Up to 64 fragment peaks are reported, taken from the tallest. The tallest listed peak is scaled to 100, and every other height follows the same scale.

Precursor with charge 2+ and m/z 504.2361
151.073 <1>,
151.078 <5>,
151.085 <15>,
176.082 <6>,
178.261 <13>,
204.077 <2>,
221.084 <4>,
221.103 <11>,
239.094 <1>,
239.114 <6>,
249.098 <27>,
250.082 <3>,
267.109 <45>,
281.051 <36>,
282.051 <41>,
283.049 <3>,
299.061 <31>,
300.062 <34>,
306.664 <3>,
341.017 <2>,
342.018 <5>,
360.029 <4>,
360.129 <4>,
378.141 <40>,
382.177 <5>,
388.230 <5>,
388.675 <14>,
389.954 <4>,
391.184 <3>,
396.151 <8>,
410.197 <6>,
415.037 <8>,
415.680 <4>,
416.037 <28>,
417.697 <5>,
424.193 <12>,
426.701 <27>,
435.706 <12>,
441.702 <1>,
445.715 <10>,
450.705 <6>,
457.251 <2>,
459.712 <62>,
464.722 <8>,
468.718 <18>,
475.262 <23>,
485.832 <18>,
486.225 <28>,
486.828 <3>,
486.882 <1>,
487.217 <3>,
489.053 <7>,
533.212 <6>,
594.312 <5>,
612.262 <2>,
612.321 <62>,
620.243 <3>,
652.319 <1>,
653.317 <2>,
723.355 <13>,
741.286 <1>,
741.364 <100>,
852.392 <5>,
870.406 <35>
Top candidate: HEEHSRAAA [99%]
Mods: none
Calculated monoisotopic mass: 1006.4581 Da
Mass error: -0.4 ppm
Explained intensity: 58%
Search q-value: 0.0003
Source protein: Collagen alpha-1(IV) chain (COL4A1, P02462)
Protein positions: 19-27
Annotated peaks:
mz,ion
741.364,y7
612.321,y6
459.712,b8++
267.109,b2
378.141,b3-H2O
870.406,y8
249.098,b2-H2O
426.701,y8-H2O++
475.262,y5
388.675,b6++
723.355,y7-H2O
424.193,b7++
435.706,y8++
396.151,b3
239.114,a2
533.212,b4
450.705,b8-H2O++
852.392,y8-H2O
388.230,y4
594.312,y6-H2O
415.680,b7-NH3++
620.243,b5
306.664,y6++
457.251,y5-H2O

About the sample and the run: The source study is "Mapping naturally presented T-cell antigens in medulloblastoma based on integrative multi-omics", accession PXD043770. Organism: Homo sapiens. Conditions of this sample: material: brain tumor tissue; clinical group: medulloblastoma; extract: HLA class I immunoprecipitation (W6/32). The peptides under study were measured in the absence of a protease digestion step. Fragmentation was carried out by CID, with Orbitrap Fusion Lumos as the instrument.